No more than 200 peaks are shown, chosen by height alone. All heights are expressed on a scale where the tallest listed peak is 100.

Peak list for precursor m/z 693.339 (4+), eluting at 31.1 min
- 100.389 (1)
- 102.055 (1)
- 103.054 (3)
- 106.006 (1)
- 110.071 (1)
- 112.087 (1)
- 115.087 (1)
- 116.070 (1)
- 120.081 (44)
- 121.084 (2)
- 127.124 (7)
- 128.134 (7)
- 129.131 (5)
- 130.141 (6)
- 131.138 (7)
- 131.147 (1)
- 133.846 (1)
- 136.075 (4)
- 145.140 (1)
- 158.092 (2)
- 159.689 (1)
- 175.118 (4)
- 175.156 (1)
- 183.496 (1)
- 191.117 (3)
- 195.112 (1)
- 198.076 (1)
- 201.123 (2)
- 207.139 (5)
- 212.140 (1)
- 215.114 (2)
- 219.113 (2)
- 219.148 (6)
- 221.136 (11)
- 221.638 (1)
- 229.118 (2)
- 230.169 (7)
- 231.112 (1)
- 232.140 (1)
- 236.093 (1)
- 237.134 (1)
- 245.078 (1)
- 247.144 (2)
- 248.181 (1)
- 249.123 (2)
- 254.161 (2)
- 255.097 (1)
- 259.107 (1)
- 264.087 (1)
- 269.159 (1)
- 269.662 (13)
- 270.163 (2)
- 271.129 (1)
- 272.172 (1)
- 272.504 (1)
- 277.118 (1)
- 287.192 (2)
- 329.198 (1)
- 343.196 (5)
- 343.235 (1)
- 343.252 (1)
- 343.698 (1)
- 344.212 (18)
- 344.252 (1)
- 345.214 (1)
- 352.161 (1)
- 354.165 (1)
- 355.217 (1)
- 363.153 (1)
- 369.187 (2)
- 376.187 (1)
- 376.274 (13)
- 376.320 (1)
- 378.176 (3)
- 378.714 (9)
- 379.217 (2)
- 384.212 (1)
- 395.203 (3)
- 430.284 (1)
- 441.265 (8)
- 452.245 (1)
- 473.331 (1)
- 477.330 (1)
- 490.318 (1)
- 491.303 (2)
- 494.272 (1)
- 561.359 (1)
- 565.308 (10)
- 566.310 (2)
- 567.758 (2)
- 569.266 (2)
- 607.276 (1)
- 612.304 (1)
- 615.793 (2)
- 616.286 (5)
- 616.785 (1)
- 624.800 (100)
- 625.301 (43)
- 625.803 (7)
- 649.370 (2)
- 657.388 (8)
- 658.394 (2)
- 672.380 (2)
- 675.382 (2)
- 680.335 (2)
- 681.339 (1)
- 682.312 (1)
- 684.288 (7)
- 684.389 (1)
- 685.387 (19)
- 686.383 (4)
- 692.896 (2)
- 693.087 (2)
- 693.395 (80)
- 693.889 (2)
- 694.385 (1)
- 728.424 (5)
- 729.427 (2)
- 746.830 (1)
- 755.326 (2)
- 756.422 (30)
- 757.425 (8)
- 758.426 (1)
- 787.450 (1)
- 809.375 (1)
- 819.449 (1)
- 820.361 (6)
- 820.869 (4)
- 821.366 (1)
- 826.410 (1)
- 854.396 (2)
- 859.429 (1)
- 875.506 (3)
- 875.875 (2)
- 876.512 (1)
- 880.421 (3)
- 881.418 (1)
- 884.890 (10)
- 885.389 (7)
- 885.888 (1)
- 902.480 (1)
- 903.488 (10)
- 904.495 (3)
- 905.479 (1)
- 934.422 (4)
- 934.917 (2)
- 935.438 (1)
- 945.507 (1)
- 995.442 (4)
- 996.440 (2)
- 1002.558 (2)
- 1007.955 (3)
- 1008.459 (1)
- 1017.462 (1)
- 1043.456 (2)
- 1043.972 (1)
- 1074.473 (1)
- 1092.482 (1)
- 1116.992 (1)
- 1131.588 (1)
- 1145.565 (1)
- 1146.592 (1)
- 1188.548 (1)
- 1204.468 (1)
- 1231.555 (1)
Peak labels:
175.12,y1 +R
232.14,y2 +G
395.20,y3 +Y
494.27,y4 +V
565.31,y5 +A
680.34,y6 +D
809.38,y7 +E
880.42,y8 +A
995.44,y9 +D
624.80,y11++ +PR
682.31,y12++ +D
746.83,y13++ +E
820.36,y14++ +F
884.89,y15++ +E
934.42,y16++ +V
1007.96,y17++ +F
287.19,b1 +[+229.1629]-G
344.21,b2 +G
441.27,b3 +P
685.39,b5 +PF
756.42,b6 +A
903.49,b7 +F
1002.56,b8 +V
158.09,y1-NH3
215.11,y2-NH3
378.18,y3-NH3
567.76,y10-NH3++
1231.56,y11-NH3
615.79,y11-H2O++
616.29,y11-NH3++
657.39,a5
728.42,a6
191.12,int FA-CO
195.11,int PP
201.12,int VE-CO
219.11,int FA
219.15,int FV-CO
229.12,int VE
245.08,int ED
247.14,int FV
249.12,int EF-CO
254.16,int PR
259.11,int EF-H2O
277.12,int EF
369.19,int DPR
376.19,int FVE
569.27,int PRDAE
684.29,int PRDAED
102.06,immonium E
112.09,immonium R-NH3
120.08,immonium F
136.08,immonium Y
230.17,tag ion
127.12,reporter
128.13,reporter
129.13,reporter
130.14,reporter
131.14,reporter
131.15,reporter
121.08,immonium F M+1
345.21,b2 M+1
566.31,y5 M+1
616.79,y11-NH3++ M+1
625.30,y11++ M+1
625.80,y11++ M+2
658.39,a5 M+1
681.34,y6 M+1
729.43,a6 M+1
757.43,b6 M+1
758.43,b6 M+2
820.87,y14++ M+1
821.37,y14++ M+2
881.42,y8 M+1
885.39,y15++ M+1
885.89,y15++ M+2
904.50,b7 M+1
934.92,y16++ M+1
996.44,y9 M+1
1008.46,y17++ M+1
Best match: [+229.1629]-GGPPFAFVEFEDPRDAEDAVYGR [firm]
Modified residues: a TMT 6/10/11-plex tag on the N-terminus; Chemical formula: C123[13C]4H181N30[15N]O39; Theoretical neutral mass: 2769.3237 Da; Backbone bonds with an ion: 20 of 22; Protein match: Serine/arginine-rich splicing factor 1 (SRSF1, Q5ZML3); Species: Gallus gallus; Precursor neutral mass: 2769.327 Da; Order taken from the database: P4-F5, P13-R14

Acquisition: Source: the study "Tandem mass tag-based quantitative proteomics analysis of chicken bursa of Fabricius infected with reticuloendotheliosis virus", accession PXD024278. The sample comes from Gallus gallus. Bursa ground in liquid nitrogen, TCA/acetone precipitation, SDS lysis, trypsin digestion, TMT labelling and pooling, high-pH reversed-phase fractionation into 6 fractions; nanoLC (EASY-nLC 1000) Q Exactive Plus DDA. Experimental condition: strain: specific-pathogen-free chicken; material: bursa of Fabricius; fraction: 5. Digest: trypsin. Mass spectrometer: Q Exactive Plus. Fragmentation method: HCD.